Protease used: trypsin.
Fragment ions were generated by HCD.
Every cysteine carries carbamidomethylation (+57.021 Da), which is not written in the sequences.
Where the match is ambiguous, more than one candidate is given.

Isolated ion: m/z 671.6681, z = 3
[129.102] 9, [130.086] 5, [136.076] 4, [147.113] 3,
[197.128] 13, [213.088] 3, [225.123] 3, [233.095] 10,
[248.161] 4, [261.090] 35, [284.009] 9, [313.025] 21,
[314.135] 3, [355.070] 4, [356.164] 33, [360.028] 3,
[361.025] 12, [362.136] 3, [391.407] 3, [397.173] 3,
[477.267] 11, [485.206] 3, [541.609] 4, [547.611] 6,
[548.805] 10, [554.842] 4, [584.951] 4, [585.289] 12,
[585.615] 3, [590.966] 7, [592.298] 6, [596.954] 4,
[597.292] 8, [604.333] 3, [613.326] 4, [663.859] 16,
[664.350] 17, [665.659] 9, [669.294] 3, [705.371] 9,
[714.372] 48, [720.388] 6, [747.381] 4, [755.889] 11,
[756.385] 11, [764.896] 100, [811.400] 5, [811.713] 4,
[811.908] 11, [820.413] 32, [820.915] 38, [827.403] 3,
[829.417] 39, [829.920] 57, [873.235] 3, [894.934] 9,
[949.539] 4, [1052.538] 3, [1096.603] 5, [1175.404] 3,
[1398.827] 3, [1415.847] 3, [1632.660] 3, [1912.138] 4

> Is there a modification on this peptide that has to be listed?
Yes, list cyclisation to pyroglutamate on the N-terminus.

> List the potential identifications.
[Gln->pyro-Glu]-QLMETTTEFTKKDTQTK - near certain

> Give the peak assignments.
764.896 is y13²⁺, 829.920 is y14²⁺ M+1, 714.372 is y12²⁺, 829.417 is y14²⁺, 820.915 is y14-NH3²⁺, 261.090 is int ME, 356.164 is b3, 820.413 is y14-H2O²⁺, 197.128 is a2, 756.385 is y13-NH3²⁺, 477.267 is y4, 755.889 is y13-H2O²⁺, 548.805 is y9²⁺, 233.095 is int ME-CO, 129.102 is y1-H2O, 894.934 is y15²⁺, 665.659 is parent-H2O³⁺, 705.371 is y12-H2O²⁺, 720.388 is y6, 592.298 is y5, 1096.603 is y9, 130.086 is y1-NH3, 949.539 is y8, 613.326 is y10²⁺, 248.161 is y2, 669.294 is b6-H2O, 485.206 is b4, 362.136 is int MET, 225.123 is b2, 147.113 is y1

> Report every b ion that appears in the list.
b2, b3 and b4.